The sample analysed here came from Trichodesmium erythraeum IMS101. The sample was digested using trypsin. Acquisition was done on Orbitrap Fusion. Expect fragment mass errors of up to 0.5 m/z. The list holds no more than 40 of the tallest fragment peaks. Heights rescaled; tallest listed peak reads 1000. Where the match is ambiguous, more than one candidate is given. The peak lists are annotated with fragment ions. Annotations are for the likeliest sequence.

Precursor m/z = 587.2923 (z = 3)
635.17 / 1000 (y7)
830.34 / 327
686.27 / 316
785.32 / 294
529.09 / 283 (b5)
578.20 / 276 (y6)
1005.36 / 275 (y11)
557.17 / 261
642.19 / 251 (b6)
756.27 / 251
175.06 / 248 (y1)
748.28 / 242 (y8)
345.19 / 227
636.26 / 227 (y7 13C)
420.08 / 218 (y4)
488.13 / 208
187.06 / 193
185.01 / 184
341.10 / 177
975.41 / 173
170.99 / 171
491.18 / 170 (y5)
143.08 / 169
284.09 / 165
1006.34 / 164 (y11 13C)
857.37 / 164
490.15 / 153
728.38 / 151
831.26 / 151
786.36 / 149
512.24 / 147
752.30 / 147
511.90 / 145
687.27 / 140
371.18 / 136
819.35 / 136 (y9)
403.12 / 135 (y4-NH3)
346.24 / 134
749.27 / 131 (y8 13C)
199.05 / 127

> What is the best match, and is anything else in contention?
IEDGNLIGEALGSAGGMR 99%

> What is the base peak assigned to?
You are looking at y7 at m/z 635.17, which corresponds to the last 7 residues (GSAGGMR), charge 1+.

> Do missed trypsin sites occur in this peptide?
No, none.